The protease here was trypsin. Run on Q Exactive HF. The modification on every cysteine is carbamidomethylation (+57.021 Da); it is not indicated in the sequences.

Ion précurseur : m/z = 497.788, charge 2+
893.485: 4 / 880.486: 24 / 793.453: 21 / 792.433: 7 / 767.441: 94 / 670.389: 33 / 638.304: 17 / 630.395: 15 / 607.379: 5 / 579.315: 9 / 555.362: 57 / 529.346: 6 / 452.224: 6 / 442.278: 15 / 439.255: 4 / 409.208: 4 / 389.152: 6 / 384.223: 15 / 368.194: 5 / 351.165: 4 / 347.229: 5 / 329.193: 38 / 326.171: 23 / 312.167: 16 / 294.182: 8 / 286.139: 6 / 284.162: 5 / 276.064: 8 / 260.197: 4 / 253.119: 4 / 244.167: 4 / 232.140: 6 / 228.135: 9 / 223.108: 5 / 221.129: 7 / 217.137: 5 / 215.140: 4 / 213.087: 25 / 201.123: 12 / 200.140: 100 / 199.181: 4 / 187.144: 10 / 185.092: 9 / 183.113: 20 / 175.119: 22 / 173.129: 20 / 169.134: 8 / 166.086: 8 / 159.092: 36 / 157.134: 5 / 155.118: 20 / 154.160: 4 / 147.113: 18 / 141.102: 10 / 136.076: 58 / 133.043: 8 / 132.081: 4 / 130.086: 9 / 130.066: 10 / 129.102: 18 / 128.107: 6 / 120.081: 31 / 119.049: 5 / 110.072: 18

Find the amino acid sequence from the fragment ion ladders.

A precursor at m/z 497.788 with charge 2+ means a neutral mass of 993.561 Da.

y series | from C-terminus | start H2O + H+ (19.018):
y1 175.119: +156.101 = R
y2 232.140: +57.021 = G
y3 329.193: +97.053 = P
y4 442.278: +113.085 = L/I
y5 555.362: +113.084 = L/I
y6 670.389: +115.027 = D
y7 767.441: +97.052 = P
Step from the last y ion to MH+: 227.13 = a gap (could be A + R, or L/I + N, or Q + V, in either order)

That gives [gap 227.13]PDLLPGR; these steps do not settle the rest. Each L may be isoleucine.

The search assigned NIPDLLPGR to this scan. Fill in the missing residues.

The gap of 227.13 is NI, calculated 227.127.
The whole peptide comes to 993.561 Da, against 993.561 measured.

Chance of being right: 99%
Annotated peaks: y1 at 175.119; PD-CO internal at 185.092; a2 at 200.140; PD internal at 213.087; b2 at 228.135; y2 at 232.140; y3-NH3 at 312.167; IPD internal at 326.171; y3 at 329.193; y7++ at 384.223; IPDL internal at 439.255; y4 at 442.278; y5 at 555.362; y6 at 670.389; y7 at 767.441